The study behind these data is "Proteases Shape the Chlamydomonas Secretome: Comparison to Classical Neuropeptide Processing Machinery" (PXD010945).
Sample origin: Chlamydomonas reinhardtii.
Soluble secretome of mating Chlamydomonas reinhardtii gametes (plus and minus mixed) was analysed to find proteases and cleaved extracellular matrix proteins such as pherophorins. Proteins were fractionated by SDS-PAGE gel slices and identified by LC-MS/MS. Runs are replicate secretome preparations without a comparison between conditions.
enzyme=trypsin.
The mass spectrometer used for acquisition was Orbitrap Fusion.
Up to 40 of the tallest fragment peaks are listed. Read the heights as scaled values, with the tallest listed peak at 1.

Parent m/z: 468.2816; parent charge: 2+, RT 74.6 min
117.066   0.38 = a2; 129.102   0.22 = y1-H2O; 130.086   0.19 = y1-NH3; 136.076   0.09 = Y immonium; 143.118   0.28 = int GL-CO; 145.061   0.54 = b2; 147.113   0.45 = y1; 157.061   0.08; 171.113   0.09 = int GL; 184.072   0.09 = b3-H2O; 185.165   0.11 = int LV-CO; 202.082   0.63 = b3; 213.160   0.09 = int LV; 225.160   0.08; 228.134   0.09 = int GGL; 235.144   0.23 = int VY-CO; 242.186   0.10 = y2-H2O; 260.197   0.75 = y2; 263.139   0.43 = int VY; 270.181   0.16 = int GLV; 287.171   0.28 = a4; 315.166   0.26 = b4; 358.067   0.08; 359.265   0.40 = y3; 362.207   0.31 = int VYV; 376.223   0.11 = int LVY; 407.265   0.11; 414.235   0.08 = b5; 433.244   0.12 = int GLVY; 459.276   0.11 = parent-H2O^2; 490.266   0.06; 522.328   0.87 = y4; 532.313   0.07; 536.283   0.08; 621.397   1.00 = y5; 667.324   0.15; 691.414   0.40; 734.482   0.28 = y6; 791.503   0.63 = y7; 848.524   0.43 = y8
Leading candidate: SGGLVYVLK (confident)
Elemental formula: C44H74N10O12; Precursor mass error: -0.1 ppm; Explained intensity: 90%; Bond coverage: 8 of 8; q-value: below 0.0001; Source protein: Uncharacterized protein (CHLRE_02g142206v5, A0A2K3E4D4); Position in protein: 263-271; Species: Chlamydomonas reinhardtii; Observed mass: 934.549 Da; Residues the ladder does not order: none